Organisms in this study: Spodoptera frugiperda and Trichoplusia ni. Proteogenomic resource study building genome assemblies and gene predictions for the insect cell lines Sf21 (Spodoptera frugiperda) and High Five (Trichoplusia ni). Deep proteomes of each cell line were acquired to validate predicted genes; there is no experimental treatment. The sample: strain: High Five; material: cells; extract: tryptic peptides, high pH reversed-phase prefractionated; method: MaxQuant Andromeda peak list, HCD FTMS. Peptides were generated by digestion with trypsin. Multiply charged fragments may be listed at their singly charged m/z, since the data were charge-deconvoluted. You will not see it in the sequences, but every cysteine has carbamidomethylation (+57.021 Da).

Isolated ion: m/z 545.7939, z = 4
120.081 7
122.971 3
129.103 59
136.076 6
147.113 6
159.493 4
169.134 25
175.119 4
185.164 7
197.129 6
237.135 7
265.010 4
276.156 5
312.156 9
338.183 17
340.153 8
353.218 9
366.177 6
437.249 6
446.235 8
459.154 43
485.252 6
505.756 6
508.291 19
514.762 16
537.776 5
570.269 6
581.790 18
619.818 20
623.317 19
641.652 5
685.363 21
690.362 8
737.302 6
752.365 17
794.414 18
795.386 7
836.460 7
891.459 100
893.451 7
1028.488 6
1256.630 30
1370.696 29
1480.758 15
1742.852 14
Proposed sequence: IKPVMNQIEVHPYLNQEK - highly likely
Formula: C98H158N26O28S | Calculated monoisotopic mass: 2179.1460 Da | Explained intensity: 57% | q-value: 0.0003 | Protein match: Aldose reductase-like (LOC113507907, A0A7E5X2H5) | Measured neutral mass: 2179.146 Da | Stretches of unproven order: I1-V4, M5-Q7, E9-V10, Y13-Q16
Fragment annotation: 129.103 is y1-H2O; 136.076 is imm Y; 147.113 is y1; 169.134 is int. PV-CO; 197.129 is int. PV; 237.135 is int. VH; 276.156 is y2; 366.177 is int. EVH; 446.235 is y7++; 505.756 is y8-H2O++; 514.762 is y8++; 570.269 is int. PVMNQ; 619.818 is y10-H2O++; 685.363 is y11++; 794.414 is y6; 891.459 is y7; 1256.630 is y10; 1480.758 is y12-NH3; 1742.852 is y14